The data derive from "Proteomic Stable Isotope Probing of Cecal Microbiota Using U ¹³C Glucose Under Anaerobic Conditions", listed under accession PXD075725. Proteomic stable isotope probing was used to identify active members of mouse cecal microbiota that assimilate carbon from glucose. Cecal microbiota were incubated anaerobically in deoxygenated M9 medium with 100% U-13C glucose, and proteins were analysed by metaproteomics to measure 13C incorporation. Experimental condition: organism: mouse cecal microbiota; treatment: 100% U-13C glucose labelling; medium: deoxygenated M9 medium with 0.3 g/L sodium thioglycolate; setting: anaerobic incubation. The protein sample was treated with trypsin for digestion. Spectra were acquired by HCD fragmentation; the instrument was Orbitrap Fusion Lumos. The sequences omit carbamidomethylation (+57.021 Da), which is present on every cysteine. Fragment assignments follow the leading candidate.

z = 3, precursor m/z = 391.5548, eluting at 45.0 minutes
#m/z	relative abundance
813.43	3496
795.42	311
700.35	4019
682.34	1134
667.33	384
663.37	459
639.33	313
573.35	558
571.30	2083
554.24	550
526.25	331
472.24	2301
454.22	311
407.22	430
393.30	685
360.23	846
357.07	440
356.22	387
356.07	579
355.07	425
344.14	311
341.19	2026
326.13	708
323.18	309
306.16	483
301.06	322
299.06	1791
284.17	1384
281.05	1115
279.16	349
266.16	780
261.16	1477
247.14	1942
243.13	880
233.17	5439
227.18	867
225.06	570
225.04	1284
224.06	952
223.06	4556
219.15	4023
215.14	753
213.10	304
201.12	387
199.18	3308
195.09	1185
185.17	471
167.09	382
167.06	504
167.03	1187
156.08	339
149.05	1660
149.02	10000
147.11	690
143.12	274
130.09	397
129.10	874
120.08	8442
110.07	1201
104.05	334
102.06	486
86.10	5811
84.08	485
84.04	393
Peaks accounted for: 84.04 = E-H2O immonium; 84.08 = K-NH3 immonium; 86.10 = L/I immonium; 102.06 = E immonium; 104.05 = M immonium; 110.07 = H immonium; 120.08 = F immonium; 129.10 = y1-H2O; 130.09 = y1-NH3; 147.11 = y1; 219.15 = a2; 247.14 = b2; 266.16 = y2-H2O; 284.17 = y2; 323.18 = y3-H2O; 326.13 = internal MGH; 341.19 = y3; 360.23 = b3; 407.22 = y7^2; 454.22 = y4-H2O; 472.24 = y4; 795.42 = y7-H2O; 813.43 = y7
Ranking:
- VFIVEIMGHK 99%
Precursor error: +0.2 ppm
Order taken from the database: V1-F2, V4-I6